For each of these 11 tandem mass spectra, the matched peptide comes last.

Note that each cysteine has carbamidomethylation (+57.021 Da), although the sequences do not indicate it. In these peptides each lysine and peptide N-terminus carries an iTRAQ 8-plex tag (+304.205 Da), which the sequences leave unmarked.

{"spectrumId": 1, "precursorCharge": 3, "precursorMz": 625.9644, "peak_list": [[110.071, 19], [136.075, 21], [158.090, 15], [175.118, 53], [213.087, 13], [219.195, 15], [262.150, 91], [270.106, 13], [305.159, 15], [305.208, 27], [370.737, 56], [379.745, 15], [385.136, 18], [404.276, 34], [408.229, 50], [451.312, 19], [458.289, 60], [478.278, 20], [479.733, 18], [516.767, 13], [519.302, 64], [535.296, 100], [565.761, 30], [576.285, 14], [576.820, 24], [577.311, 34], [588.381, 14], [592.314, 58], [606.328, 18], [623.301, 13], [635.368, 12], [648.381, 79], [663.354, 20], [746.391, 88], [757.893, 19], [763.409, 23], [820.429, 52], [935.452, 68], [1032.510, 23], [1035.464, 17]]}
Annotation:
* 158.090 = y1-NH3
* 175.118 = y1
* 213.087 = int(PN(deam))
* 270.106 = int(PN(deam)G)
* 305.159 = y2-NH3
* 305.208 = cleaved tag
* 385.136 = int(PN(deam)GD)
* 404.276 = b1
* 478.278 = y4
* 516.767 = y10++
* 519.302 = b2
* 535.296 = y5
* 606.328 = b3
* 635.368 = a4
* 648.381 = y6
* 663.354 = b4
* 746.391 = b5-H3PO4
* 763.409 = y7
* 820.429 = y8
* 935.452 = y9
* 1032.510 = y10
Leading candidate: VDSGT(ph)PN(deam)GDLGGVFR (prob. 0.90)
Modified residues: phosphorylation on T5 and deamidation on N7
Matched intensity: 57%
Precursor neutral mass: 1874.871 Da

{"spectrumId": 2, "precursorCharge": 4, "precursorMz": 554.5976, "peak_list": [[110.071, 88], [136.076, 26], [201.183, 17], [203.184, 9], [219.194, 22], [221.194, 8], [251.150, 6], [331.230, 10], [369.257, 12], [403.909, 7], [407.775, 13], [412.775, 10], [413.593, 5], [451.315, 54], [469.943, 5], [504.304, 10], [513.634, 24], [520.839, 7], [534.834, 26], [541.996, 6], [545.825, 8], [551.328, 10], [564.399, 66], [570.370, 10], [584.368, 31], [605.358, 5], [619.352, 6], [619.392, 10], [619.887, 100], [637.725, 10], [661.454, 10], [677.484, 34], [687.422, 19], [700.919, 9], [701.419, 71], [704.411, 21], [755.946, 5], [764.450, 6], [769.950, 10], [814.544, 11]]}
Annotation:
* 110.071 = H immonium
* 136.076 = Y immonium
* 251.150 = int(HL)
* 369.257 = b1++
* 407.775 = y4++
* 412.775 = b2++
* 451.315 = y1
* 513.634 = b8+++
* 534.834 = b4++
* 551.328 = b9+++
* 564.399 = y2
* 584.368 = b5++
* 619.887 = b6++
* 677.484 = y3
* 701.419 = b7++
* 769.950 = b8++
* 814.544 = y4
Leading candidate: KSPFVAYHLLK (prob. 0.99)
Modified residues: only the fixed ones
Matched intensity: 72%
Precursor neutral mass: 2214.361 Da

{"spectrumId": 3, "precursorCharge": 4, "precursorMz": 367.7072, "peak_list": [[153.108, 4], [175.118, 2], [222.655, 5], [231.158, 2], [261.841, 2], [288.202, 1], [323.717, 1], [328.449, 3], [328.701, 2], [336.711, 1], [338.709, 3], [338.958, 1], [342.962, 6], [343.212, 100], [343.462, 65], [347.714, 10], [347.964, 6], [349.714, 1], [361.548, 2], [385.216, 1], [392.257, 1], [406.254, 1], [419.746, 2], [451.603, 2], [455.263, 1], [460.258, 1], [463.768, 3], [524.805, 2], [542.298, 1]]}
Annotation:
* 175.118 = y1
* 222.655 = y3++
* 231.158 = b1++
* 288.202 = y2
* 336.711 = y5++
* 343.212 = precursor-H3PO4++++
* 343.462 = precursor-H3PO4++++ 13C
* 349.714 = b4-H3PO4++
* 385.216 = int(IDR)
* 406.254 = b5-H3PO4++
* 419.746 = y7-H3PO4++
* 463.768 = b6-H3PO4++
* 542.298 = y4-NH3
Leading candidate: RAPS(ph)IDRLR (prob. 0.99)
Modified residues: phosphorylation on S4
Matched intensity: 80%
Precursor neutral mass: 1466.800 Da

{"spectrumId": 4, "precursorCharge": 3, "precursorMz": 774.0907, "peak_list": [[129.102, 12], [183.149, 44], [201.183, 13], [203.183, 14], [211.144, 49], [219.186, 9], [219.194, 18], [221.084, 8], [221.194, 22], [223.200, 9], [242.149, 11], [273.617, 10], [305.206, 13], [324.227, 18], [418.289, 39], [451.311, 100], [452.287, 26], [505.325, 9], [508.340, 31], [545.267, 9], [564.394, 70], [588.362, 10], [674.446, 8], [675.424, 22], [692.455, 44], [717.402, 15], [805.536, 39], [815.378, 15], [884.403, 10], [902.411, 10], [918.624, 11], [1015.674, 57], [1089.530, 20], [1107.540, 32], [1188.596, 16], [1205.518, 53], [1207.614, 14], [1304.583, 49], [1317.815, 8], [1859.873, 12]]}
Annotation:
* 183.149 = int(PL-CO)
* 211.144 = int(PL)
* 242.149 = int(LQ)
* 305.206 = cleaved tag
* 324.227 = int(PLL)
* 418.289 = b1
* 451.311 = y1
* 452.287 = int(PLLQ)
* 505.325 = b2
* 508.340 = y6++
* 564.394 = y2
* 588.362 = b3-H3PO4
* 674.446 = y3-H2O
* 675.424 = y3-NH3
* 692.455 = y3
* 717.402 = b4-H3PO4
* 805.536 = y4
* 815.378 = b4
* 884.403 = b5-H2O
* 902.411 = b5
* 918.624 = y5
* 1015.674 = y6
* 1107.540 = b8-H3PO4
* 1205.518 = b8
* 1304.583 = b9
Leading candidate: LST(ph)ESTSDVPLLQIK at M+1 (prob. 0.90); else LS(ph)TESTSDVPLLQIK at M+1 (prob. 0.05)
Modified residues: phosphorylation on T3
Matched intensity: 80%
Precursor neutral mass: 2319.250 Da (M+1 peak)

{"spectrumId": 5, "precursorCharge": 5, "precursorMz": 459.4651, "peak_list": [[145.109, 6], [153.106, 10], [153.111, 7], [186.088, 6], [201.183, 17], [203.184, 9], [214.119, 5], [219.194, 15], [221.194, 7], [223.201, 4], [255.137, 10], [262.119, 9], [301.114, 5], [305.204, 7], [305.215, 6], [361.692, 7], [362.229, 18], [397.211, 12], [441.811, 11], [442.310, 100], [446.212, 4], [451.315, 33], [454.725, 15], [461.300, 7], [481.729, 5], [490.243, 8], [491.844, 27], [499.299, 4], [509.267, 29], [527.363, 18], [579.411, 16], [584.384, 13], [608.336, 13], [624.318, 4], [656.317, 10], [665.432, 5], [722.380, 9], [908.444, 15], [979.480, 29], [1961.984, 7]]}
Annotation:
* 186.088 = int(NA)
* 214.119 = int(VN)
* 262.119 = int(FN)
* 301.114 = int(NAD)
* 305.215 = cleaved tag
* 362.229 = b1
* 442.310 = y2++
* 451.315 = y1
* 491.844 = y3++
* 509.267 = b2
* 527.363 = y4++
* 584.384 = y5++
* 608.336 = b3
* 722.380 = b4
* 908.444 = b6
* 979.480 = b7
Leading candidate: GM(ox)VNADAFNAVKK (prob. 0.99)
Modified residues: oxidation on M2
Matched intensity: 62%
Precursor neutral mass: 2292.289 Da

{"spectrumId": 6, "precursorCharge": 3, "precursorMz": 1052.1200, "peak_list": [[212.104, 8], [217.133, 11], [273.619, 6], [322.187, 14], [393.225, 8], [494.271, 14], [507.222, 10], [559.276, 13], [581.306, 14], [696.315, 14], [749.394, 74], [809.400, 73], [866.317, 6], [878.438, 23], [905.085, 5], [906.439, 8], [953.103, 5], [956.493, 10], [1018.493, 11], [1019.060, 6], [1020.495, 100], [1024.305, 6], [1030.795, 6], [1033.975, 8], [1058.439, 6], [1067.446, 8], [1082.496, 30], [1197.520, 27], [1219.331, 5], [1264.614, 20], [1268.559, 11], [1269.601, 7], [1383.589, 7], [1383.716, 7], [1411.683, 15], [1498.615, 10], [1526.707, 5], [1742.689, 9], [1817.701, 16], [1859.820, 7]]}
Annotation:
* 212.104 = int(PN)
* 322.187 = y2
* 393.225 = y3
* 494.271 = y4
* 507.222 = int(PFFD)
* 696.315 = b3
* 749.394 = y7
* 809.400 = b4
* 878.438 = y8
* 906.439 = b5
* 956.493 = b6-CH4SO
* 1018.493 = y10-CH4SO
* 1020.495 = b6
* 1058.439 = y19-H2O++
* 1067.446 = y19++
* 1082.496 = y10
* 1197.520 = y11
* 1264.614 = b8
* 1268.559 = y12
* 1383.589 = y13
* 1411.683 = b9
* 1498.615 = y14
* 1526.707 = b10
* 1742.689 = y16
Leading candidate: EM(ox)DLPNPFFDEDDADGM(ox)EPASTAFR at M+1 (prob. 0.99)
Modified residues: oxidation on M2 and oxidation on M17
Matched intensity: 80%
Precursor neutral mass: 3153.338 Da (M+1 peak)

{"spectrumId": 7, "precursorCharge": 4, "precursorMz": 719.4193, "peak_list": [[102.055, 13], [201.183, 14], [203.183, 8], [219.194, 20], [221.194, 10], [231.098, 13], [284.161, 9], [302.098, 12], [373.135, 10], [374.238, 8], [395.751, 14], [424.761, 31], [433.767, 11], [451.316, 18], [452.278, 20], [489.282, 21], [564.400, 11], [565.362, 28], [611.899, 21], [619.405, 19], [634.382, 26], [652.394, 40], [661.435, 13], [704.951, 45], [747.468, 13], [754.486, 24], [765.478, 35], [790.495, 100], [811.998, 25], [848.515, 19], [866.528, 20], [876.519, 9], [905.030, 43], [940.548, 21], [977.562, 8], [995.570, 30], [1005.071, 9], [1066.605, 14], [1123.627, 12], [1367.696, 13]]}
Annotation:
* 102.055 = E immonium
* 231.098 = int(TE)
* 302.098 = int(GED)
* 373.135 = int(AGED)
* 395.751 = y4++
* 451.316 = y1
* 452.278 = b1
* 564.400 = y2
* 565.362 = b2
* 611.899 = y5++
* 619.405 = int(SVK)
* 634.382 = b3-H2O
* 652.394 = b3
* 661.435 = y6++
* 704.951 = y7++
* 747.468 = b4-H2O
* 754.486 = y8++
* 765.478 = b4
* 790.495 = y4
* 811.998 = y9++
* 848.515 = b5-H2O
* 866.528 = b5
* 876.519 = y10++
* 905.030 = y11++
* 940.548 = y12++
* 977.562 = b6-H2O
* 995.570 = b6
* 1005.071 = y13++
* 1066.605 = b7
* 1123.627 = b8
* 1367.696 = b10
Leading candidate: FLSITEAGEDVSVKPEIK (prob. 0.99)
Modified residues: only the fixed ones
Matched intensity: 84%
Precursor neutral mass: 2873.648 Da

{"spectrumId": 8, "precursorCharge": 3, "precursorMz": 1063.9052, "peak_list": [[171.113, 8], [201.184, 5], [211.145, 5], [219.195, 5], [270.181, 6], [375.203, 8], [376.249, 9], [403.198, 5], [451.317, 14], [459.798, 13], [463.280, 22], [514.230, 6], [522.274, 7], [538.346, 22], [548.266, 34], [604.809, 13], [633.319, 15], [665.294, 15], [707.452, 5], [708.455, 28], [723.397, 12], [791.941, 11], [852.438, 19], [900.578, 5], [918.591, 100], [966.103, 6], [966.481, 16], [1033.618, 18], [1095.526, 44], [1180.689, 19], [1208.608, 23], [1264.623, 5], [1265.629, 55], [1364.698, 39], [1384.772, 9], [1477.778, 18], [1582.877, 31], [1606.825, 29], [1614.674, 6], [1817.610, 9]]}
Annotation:
* 171.113 = int(LG)
* 211.145 = int(PL)
* 270.181 = int(LGV)
* 376.249 = b1
* 403.198 = int(PTGF)
* 451.317 = y1
* 459.798 = y6++
* 463.280 = b2
* 538.346 = y2
* 665.294 = int(PTGFFD)
* 708.455 = y4
* 723.397 = b4
* 791.941 = y12++
* 852.438 = b5
* 900.578 = y6-H2O
* 918.591 = y6
* 966.481 = b6
* 1033.618 = y7
* 1095.526 = b7
* 1180.689 = y8
* 1208.608 = b8
* 1265.629 = b9
* 1364.698 = b10
* 1384.772 = y10
* 1477.778 = b11
* 1582.877 = y12
* 1606.825 = b12
Leading candidate: ASPYENELGVIEPTGFFDPLGLSK at M+1 (prob. 0.99)
Modified residues: only the fixed ones
Matched intensity: 83%
Precursor neutral mass: 3188.694 Da (M+1 peak)

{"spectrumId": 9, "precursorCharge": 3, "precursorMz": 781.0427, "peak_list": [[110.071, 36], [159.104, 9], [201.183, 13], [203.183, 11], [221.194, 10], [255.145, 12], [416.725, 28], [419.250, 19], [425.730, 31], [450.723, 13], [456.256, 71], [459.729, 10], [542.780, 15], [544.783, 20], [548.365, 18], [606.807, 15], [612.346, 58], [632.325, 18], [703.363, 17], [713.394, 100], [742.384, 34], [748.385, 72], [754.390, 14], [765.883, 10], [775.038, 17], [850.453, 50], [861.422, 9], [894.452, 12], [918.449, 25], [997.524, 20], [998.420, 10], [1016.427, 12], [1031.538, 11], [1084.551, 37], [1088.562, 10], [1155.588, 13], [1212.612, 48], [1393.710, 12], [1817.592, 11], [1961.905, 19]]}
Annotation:
* 110.071 = H immonium
* 255.145 = y2-NH3
* 416.725 = y8-H2O++
* 419.250 = b1
* 425.730 = y8++
* 456.256 = y4
* 542.780 = y10++
* 606.807 = y12++
* 612.346 = y6
* 632.325 = b4-H3PO4
* 703.363 = b5-H3PO4
* 713.394 = y7
* 742.384 = y15++
* 748.385 = precursor-H3PO4+++
* 765.883 = b14-H3PO4++
* 775.038 = precursor-H2O+++
* 850.453 = y8
* 894.452 = b17-H3PO4++
* 918.449 = b8-H3PO4
* 997.524 = y9
* 998.420 = b8-H2O
* 1016.427 = b8
* 1031.538 = b9-H3PO4
* 1084.551 = y10
* 1088.562 = b10-H3PO4
* 1155.588 = y11
* 1212.612 = y12
* 1393.710 = b13-H3PO4
Leading candidate: NS(ph)GSAGTGLGASFHTGVPSPR (prob. 0.90); else NSGS(ph)AGTGLGASFHTGVPSPR (prob. 0.10)
Modified residues: phosphorylation on S2
Matched intensity: 84%
Precursor neutral mass: 2340.106 Da

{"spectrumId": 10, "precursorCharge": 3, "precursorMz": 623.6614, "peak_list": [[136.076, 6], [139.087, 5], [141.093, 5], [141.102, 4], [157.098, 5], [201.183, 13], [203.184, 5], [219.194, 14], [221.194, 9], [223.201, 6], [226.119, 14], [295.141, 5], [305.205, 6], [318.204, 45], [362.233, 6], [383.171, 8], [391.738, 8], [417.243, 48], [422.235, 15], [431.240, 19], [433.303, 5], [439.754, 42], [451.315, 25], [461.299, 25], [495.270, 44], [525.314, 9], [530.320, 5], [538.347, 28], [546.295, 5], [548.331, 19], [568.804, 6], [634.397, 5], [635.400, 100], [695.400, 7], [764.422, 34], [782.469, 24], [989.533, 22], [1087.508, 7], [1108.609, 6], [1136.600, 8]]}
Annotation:
* 226.119 = int(PQ)
* 318.204 = y3++
* 362.233 = b1
* 391.738 = y4++
* 433.303 = a2
* 451.315 = y1
* 461.299 = b2
* 530.320 = b3-H2O
* 538.347 = y2
* 548.331 = b3
* 635.400 = y3
* 695.400 = b4
* 764.422 = b5-H3PO4
* 782.469 = y4
* 989.533 = b7-H3PO4
* 1087.508 = b7
* 1136.600 = b8-H3PO4
Leading candidate: GVSFS(ph)PQFPSK (prob. 0.99)
Modified residues: phosphorylation on S5
Matched intensity: 57%
Precursor neutral mass: 1867.962 Da

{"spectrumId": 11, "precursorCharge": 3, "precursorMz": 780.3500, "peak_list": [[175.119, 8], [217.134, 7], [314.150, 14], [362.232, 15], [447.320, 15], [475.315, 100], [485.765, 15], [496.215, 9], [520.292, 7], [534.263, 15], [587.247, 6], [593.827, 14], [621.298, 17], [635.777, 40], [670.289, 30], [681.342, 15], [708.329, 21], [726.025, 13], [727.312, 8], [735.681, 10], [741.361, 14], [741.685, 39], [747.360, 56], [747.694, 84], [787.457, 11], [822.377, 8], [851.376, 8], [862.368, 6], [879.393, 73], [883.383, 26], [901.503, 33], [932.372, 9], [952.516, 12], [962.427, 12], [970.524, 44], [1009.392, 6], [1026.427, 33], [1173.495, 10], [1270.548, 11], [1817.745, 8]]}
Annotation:
* 175.119 = y1
* 362.232 = b1
* 447.320 = a2
* 475.315 = b2
* 534.263 = y5
* 587.247 = y11++
* 621.298 = y6
* 635.777 = y12++
* 670.289 = y13-H3PO4++
* 708.329 = y7
* 727.312 = y14-H3PO4++
* 747.360 = precursor-H3PO4+++
* 747.694 = precursor-H3PO4+++ 13C
* 787.457 = b6
* 822.377 = y8
* 862.368 = y9-NH3
* 879.393 = y9
* 883.383 = y18-H3PO4++
* 901.503 = b7
* 932.372 = y18++
* 962.427 = y10-CH4SO
* 970.524 = b8-H3PO4
* 1009.392 = y10-NH3
* 1026.427 = y10
* 1173.495 = y11
* 1270.548 = y12
Leading candidate: GIPGGTNS(ph)PFM(ox)GNSSSNSAR at M+1 (prob. 0.99)
Modified residues: phosphorylation on S8 and oxidation on M11
Matched intensity: 79%
Precursor neutral mass: 2338.028 Da (M+1 peak)

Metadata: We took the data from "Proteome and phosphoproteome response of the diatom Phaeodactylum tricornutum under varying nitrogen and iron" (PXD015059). The specimen is from Phaeodactylum tricornutum. Source instrument: LTQ Orbitrap Velos.